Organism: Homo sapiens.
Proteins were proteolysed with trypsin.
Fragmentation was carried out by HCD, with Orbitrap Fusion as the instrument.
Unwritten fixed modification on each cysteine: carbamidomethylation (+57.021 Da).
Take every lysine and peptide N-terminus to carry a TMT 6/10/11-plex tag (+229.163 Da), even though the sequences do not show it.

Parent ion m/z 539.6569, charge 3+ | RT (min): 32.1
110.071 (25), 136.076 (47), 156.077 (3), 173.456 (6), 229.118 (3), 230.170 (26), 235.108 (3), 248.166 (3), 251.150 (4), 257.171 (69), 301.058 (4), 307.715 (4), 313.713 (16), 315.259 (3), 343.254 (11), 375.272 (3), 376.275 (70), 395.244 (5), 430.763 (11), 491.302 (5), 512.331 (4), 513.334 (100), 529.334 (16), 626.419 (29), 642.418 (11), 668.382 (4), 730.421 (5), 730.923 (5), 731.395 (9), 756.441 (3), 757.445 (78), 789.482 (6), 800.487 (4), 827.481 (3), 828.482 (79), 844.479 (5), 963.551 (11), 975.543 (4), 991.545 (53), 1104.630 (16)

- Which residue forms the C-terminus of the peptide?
  Lysine (K).

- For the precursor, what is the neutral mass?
  Neutral mass = 3 × (m/z − 1.00728) = 1615.949 Da.

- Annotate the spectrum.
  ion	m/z
y1 +K	376.28
y2 +H	513.33
y2(2+)	257.17
y3 +L	626.42
y3(2+)	313.71
y4 +Y	789.48
y4(2+)	395.24
y5(2+) +A	430.76
y6 +D	975.54
b1 +L	343.25
b2 +W	529.33
b3 +L	642.42
b4 +D	757.45
b5 +A	828.48
b6 +Y	991.55
b7 +L	1104.63
a1	315.26
a5	800.49
a6	963.55
internal LD	229.12
internal AY	235.11
internal LH	251.15
H immonium	110.07
Y immonium	136.08
tag ion	230.17

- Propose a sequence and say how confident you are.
  LWLDAYLHK (secure, 99%)